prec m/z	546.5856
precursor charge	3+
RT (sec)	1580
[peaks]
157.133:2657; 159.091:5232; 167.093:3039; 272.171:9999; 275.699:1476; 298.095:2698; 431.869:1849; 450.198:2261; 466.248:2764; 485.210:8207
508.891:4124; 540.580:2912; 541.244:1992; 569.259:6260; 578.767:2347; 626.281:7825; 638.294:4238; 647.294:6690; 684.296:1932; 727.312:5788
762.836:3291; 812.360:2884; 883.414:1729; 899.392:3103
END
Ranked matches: {"LAC(cam)HSVASWC(cam)H(cam)PR": "good"}
Mods: carbamidomethylation on C3, carbamidomethylation on C10 and carbamidomethylation on H11
Neutral mass: 1636.735 Da
Assignments:
  272.17 y2
  485.21 y11^3
  626.28 y4
  647.29 y10^2
  727.31 y11^2
  159.09 Imm-W
  638.29 y10-18^2
  508.89 y12^3
  762.84 y12^2
  899.39 y6
  540.58 precursor-18^3
  812.36 y5
  466.25 y3
  298.10 C(cam)H internal
  157.13 a2
  578.77 y9^2
  450.20 y6^2
  431.87 y10^3

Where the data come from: Organism(s): Arabidopsis thaliana. Proteolysis was carried out with trypsin.